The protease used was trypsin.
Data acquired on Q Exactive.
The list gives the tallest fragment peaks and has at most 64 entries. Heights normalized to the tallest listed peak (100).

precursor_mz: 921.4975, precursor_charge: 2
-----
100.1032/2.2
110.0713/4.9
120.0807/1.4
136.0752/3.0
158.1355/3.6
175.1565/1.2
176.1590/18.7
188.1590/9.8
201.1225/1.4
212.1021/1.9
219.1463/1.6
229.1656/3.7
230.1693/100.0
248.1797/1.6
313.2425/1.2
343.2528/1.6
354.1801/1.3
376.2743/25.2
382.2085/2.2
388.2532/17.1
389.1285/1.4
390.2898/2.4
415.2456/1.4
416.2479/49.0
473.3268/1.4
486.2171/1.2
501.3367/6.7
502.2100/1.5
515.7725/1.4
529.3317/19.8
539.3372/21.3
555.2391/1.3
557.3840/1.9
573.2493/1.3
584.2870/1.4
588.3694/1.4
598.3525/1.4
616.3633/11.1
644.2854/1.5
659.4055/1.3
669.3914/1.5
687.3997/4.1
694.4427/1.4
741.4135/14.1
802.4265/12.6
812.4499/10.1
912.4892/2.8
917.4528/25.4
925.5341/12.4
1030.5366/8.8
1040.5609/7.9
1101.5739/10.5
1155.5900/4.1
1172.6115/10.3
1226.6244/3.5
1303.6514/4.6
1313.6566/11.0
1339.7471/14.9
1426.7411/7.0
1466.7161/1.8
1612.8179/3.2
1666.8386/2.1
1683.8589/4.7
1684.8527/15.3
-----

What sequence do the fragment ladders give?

The precursor ion (m/z 921.4975, charge 2+) has a neutral mass of 1840.980 Da.

Reading the y ions from the C-terminus, with water plus a proton (19.018) as the start:
y1 376.2743: +357.2565 = K(+229.16)
y2 539.3372: +163.0629 = Y
y4 741.4135: +202.0763 = a mass that would fit A + M, or D + S, or T + T
y5 812.4499: +71.0364 = A
y6 925.5341: +113.0842 = L/I
y7 1040.5609: +115.0268 = D
y8 1155.5900: +115.0291 = D
y9 1226.6244: +71.0344 = A
y10 1313.6566: +87.0322 = S
y11 1426.7411: +113.0845 = L/I
What is left from the last y ion to MH+: 415.25 = W with the terminal +229.16

b ions read from the N-terminal end; the starting point is a proton (1.007):
b1 416.2479: +415.2406 = W with the terminal +229.16
b2 529.3317: +113.0838 = L/I
b3 616.3633: +87.0316 = S
b4 687.3997: +71.0364 = A
b5 802.4265: +115.0268 = D
b6 917.4528: +115.0263 = D
b7 1030.5366: +113.0838 = L/I
b8 1101.5739: +71.0373 = A
b9 1172.6115: +71.0376 = A
b10 1303.6514: +131.0399 = M
b11 1466.7161: +163.0647 = Y
Gap from the last b ion to MH+ - H2O: 357.26 = K(+229.16)

We match the spectrum to (+229.16)-WISADDLAAMYK(+229.16), calculated mass 1840.980 Da. These steps cannot tell L from I.

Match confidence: 99%
Matched peaks: [(376.27, "y1"), (539.34, "y2"), (741.41, "y4"), (812.45, "y5"), (925.53, "y6"), (1040.56, "y7"), (1155.59, "y8"), (1226.62, "y9"), (1313.66, "y10"), (1426.74, "y11"), (416.25, "b1"), (529.33, "b2"), (616.36, "b3"), (687.40, "b4"), (802.43, "b5"), (917.45, "b6"), (1030.54, "b7"), (1101.57, "b8"), (1172.61, "b9"), (1303.65, "b10"), (1466.72, "b11"), (598.35, "b3-H2O"), (669.39, "b4-H2O"), (388.25, "a1"), (501.34, "a2"), (588.37, "a3"), (659.41, "a4"), (912.49, "p-H2O++"), (201.12, "int IS"), (389.13, "int SADD"), (136.08, "immonium Y"), (230.17, "whole tag")]